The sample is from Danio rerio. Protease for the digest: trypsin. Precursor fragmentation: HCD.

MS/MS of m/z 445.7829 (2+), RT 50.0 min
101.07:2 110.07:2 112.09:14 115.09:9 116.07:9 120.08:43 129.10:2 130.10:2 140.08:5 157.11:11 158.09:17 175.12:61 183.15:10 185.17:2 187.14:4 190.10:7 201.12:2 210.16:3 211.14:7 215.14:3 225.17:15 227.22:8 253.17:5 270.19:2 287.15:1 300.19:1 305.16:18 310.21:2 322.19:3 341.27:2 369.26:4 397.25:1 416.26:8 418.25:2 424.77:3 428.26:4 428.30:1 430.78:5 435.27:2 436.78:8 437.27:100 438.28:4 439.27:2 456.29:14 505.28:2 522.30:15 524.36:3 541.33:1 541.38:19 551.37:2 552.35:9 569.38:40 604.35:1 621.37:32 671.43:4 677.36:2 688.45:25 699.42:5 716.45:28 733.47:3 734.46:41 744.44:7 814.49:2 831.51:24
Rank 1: RLVSLFR
Match confidence: almost certain
Formula: C41H71N13O9 | Share of listed intensity explained: 77% | Backbone bonds with an ion: 6 of 6 | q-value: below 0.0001 | Protein match: Zygote arrest protein 1 (zar1, Q7T3T8) | Species: Danio rerio | Measured neutral mass: 889.551 Da | Residues the ladder does not order: none
Assignments:
prec-NH3++: 437.27
y1: 175.12
immonium F: 120.08
y6: 734.46
b5: 569.38
y5: 621.37
b6: 716.45
a6: 688.45
a5: 541.38
y2-NH3: 305.16
y1-NH3: 158.09
y4: 522.30
immonium R-NH3: 112.09
b4: 456.29
y1-H2O: 157.11
b5-NH3: 552.35
prec-H2O++: 436.78
b6-NH3: 699.42
b2-NH3: 253.17
b3: 369.26
b4-H2O: 438.28
y2: 322.19
b4-NH3: 439.27
a3: 341.27
internal SL: 201.12
b5-H2O: 551.37
y3: 435.27
y3-NH3: 418.25
y4-NH3: 505.28
b2: 270.19
y5-NH3: 604.35
a4: 428.30
internal LVS: 300.19